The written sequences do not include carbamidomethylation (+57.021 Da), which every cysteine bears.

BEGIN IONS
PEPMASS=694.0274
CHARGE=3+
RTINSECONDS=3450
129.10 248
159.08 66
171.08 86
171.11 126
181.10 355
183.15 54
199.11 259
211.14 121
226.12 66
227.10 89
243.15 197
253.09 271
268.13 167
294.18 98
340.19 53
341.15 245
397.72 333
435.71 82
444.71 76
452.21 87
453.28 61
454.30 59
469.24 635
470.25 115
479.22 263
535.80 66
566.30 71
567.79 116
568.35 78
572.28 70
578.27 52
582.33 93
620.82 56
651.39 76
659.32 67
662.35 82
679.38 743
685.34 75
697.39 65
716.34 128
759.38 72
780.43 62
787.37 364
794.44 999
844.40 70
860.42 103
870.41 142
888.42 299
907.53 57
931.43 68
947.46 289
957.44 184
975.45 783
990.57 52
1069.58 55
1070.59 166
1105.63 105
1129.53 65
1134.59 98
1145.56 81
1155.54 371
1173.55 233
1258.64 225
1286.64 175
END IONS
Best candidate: DASRAASGATSPTIPENKPLP [very high]
Calculated mass: 2079.0596 Da
Bonds covered: 11 of 20
Protein match: Tumor protein D54 isoform X1 (LOC113501754, A0A7E5WF38)
Residues: 312-332
Precursor neutral mass: 2079.060 Da
Assigned peaks: a2 at 159.08, internal PT-CO at 171.11, internal PT-H2O at 181.10, internal PT at 199.11, y2-H2O at 211.14, internal PE at 227.10, internal NK at 243.15, y6-H2O²⁺ at 340.19, internal PEN at 341.15, y7²⁺ at 397.72, b10-H2O²⁺ at 435.71, b10²⁺ at 444.71, internal NKPL at 453.28, y4 at 454.30, internal PENK at 469.24, b11-H2O²⁺ at 479.22, internal PENKP at 566.30, y5 at 568.35, b6 at 572.28, b13-H2O²⁺ at 578.27, b7 at 659.32, y6-H2O at 679.38, y6 at 697.39, b8 at 716.34, a9 at 759.38, b9 at 787.37, y7 at 794.44, a10 at 860.42, b10-H2O at 870.41, b10 at 888.42, y8 at 907.53, a11 at 947.46, b11-H2O at 957.44, b11 at 975.45, y9-H2O at 990.57, y10 at 1105.63, a13 at 1145.56, b13-H2O at 1155.54, b13 at 1173.55, a14 at 1258.64, b14 at 1286.64

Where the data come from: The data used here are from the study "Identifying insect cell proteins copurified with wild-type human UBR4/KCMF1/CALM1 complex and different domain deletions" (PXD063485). Species: Trichoplusia ni. Conditions of this sample: strain: High Five cells; material: purified recombinant human UBR4/KCMF1/CALM1 complex with copurified insect proteins; extract: HisTrap affinity and size-exclusion purification. Enzyme: Asp-N. Instrument and fragmentation method: Orbitrap Exploris 480, HCD.